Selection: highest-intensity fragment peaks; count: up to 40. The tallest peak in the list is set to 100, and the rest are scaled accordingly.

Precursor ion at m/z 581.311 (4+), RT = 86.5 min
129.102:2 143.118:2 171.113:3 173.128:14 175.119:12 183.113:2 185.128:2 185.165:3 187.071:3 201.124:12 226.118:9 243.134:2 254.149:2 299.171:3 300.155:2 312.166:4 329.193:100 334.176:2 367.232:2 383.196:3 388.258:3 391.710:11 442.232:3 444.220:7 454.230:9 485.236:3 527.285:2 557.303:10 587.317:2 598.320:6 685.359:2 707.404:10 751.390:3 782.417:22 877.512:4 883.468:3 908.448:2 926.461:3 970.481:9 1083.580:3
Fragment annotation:
  175.119 y1
  329.193 y3
  444.220 y4
  557.303 y5
  685.359 y6
  782.417 y7
  391.710 y7++
  883.468 y8
  442.232 y8++
  1083.580 y10
  187.071 b2
  300.155 b3
  485.236 b5
  598.320 b6
  926.461 b9
  312.166 y3-NH3
  334.176 y6-H2O++
  383.196 y7-NH3++
  908.448 b9-H2O
  143.118 internal LG-CO
  171.113 internal LG
  173.128 internal TV-CO
  183.113 internal TV-H2O
  185.128 internal AL
  201.124 internal TV
  226.118 internal PQ
  243.134 internal LE
  299.171 internal LGQ
  454.230 internal PQLD
What it could be:
* ADLGQLEQALTVLSTPQLDPGR - 99%
PTMs: none; Theoretical neutral mass: 2321.2227 Da; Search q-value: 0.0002

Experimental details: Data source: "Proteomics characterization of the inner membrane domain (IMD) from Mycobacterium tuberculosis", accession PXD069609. The sample was obtained from Mycobacterium tuberculosis TBR27. Membrane domains of Mycobacterium tuberculosis were separated by sucrose density gradient into the inner membrane domain (IMD) and the conventional plasma membrane-cell wall fraction (PM-CW). Proteomes were compared in biological triplicates. A separate IP experiment used PyrD-HA to purify IMD vesicles, with wild-type as negative control. Recorded for this sample: material: inner membrane domain fraction; medium: Middlebrook 7H9 with OADC. Cleavage enzyme: trypsin. The experiment used Q Exactive as its mass spectrometer.